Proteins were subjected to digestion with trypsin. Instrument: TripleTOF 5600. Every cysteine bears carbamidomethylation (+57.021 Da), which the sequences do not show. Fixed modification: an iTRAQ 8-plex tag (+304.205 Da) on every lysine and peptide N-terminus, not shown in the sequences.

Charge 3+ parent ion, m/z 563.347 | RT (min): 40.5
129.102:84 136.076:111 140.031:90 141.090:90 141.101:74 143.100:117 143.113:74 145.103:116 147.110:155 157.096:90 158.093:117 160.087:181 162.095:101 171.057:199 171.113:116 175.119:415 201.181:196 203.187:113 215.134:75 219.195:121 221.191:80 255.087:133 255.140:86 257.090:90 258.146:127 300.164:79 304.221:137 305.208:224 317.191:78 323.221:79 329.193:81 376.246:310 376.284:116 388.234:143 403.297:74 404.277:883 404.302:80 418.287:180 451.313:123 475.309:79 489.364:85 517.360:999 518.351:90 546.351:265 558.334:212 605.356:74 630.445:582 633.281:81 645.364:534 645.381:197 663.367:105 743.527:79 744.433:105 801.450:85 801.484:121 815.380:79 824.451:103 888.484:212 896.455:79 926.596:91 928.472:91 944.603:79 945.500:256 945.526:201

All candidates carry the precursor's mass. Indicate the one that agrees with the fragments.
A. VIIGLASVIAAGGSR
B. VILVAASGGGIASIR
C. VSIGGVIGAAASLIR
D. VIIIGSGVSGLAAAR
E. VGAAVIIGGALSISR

Candidate D, VIIIGSGVSGLAAAR. Counting the matched b and y ions gives 5 for A, 5 for B, 2 for C, 14 for D and 2 for E.

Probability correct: 99%
Peak annotations:
129.102,internal GV-CO
157.096,internal GV
158.093,y1-NH3
171.113,internal IG
175.119,y1
300.164,y3-NH3
317.191,y3
376.284,a1
388.234,y4
404.277,b1
489.364,a2
517.360,b2
558.334,y6
630.445,b3
645.364,y7
743.527,b4
744.433,y8
801.450,y9
888.484,y10
926.596,b7-H2O
928.472,y11-NH3
944.603,b7
945.500,y11